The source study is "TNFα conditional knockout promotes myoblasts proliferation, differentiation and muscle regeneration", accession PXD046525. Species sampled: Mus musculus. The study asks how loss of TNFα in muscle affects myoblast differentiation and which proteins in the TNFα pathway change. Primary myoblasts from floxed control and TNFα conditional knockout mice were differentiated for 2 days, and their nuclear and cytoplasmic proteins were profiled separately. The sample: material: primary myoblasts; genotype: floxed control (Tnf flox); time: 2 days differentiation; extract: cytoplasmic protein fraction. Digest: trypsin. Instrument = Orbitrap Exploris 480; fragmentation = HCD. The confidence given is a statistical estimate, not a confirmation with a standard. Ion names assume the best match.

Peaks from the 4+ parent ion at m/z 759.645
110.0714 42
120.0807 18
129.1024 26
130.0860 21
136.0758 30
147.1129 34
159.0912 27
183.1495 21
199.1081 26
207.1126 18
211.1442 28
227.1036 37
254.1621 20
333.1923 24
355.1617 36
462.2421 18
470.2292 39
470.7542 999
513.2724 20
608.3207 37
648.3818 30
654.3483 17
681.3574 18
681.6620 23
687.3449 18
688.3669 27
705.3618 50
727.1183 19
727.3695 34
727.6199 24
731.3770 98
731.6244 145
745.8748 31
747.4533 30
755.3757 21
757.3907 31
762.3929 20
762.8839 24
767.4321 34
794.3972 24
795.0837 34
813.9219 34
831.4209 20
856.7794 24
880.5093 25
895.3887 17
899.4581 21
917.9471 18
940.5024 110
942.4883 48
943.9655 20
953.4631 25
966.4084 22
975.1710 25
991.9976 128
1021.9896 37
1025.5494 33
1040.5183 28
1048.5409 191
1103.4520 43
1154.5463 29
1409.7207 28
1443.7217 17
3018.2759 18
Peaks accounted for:
* 147.11 = y1+ +K
* 333.19 = y2+ +W
* 687.34 = y5+ +PEQ
* 940.50 = y7+ +PR
* 470.75 = y7++
* 1409.72 = y12+
* 705.36 = y12++
* 762.39 = y13++ +N
* 917.95 = y16++ +CAH
* 953.46 = y17++ +A
* 1021.99 = y18++ +H
* 681.66 = y18+++
* 856.78 = y23+++
* 899.46 = y24+++ +Q
* 942.49 = y25+++ +E
* 731.38 = y26++++ +P
* 211.14 = b2+ +IP
* 654.35 = b6+
* 767.43 = b7+ +L
* 880.51 = b8+ +L
* 688.37 = b13++
* 813.92 = b15++ +HN
* 1048.54 = b20++
* 129.10 = y1-H2O+
* 130.09 = y1-NH3+
* 462.24 = y7-NH3++
* 183.15 = a2+
* 755.38 = precursor-NH3++++
* 199.11 = int(PT)
* 227.10 = int(PE)
* 254.16 = int(PR)
* 355.16 = int(PEQ)
* 470.23 = int(PTGVD)
* 608.32 = int(PRPEQ)
* 794.40 = int(PRPEQW)
* 110.07 = H immonium
* 159.09 = W immonium
* 731.62 = y26++++ M+1
Leading candidate: IPEQSVLLLHACAHNPTGVDPRPEQWK
Confidence in the match: 0.99
Mods: none | Monoisotopic mass: 3034.5447 Da | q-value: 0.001 | Protein: Aspartate aminotransferase, mitochondrial (Got2, P05202) | Protein positions: 201-227 | Taxon: Mus musculus | Stretches of unproven order: S5-V6, C12-A13, P16-D20, P21-R22, P23-Q25